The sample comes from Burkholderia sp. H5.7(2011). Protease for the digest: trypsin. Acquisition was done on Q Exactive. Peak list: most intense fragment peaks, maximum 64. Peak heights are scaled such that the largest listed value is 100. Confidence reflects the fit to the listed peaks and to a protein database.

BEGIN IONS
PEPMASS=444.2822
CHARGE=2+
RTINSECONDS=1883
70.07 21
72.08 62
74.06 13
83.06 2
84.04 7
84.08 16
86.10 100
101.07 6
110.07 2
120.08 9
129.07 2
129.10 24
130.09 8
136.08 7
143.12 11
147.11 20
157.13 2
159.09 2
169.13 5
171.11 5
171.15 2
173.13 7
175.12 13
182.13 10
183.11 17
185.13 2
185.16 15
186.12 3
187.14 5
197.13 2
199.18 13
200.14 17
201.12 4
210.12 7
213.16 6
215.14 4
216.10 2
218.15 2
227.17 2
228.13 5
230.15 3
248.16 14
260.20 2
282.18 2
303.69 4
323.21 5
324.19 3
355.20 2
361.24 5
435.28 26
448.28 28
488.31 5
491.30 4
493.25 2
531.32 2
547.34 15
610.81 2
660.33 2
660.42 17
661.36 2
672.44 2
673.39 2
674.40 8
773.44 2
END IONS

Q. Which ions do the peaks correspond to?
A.
mz,ion
86.10,immonium L/I
72.08,immonium V
448.28,y4+
435.28,prec-H2O++
129.10,y1-H2O+
147.11,y1+
200.14,a2+
183.11,internal-SL-H2O
84.08,immonium K-NH3
185.16,internal-VL-CO
547.34,y5+
248.16,y2+
74.06,immonium T
130.09,y1-NH3+
84.04,immonium Q-NH3
210.12,b2-H2O+
173.13,internal-SL-CO
101.07,a1+
213.16,internal-VL
187.14,internal-LT-CO
228.13,b2+
323.21,b3-H2O+
361.24,y3+
215.14,internal-LT
201.12,internal-SL
230.15,y2-H2O+
324.19,b3-NH3+
197.13,internal-LT-H2O

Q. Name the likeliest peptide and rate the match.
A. QVLVSLTK 99%

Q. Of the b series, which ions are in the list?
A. b2.

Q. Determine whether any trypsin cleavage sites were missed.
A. No site was missed.

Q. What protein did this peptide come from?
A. MarR family transcriptional regulator (E3D37_13460, A0AAX2RT57, Burkholderia cepacia), residues 99 to 106 (not unique: other genes encoding it, 11).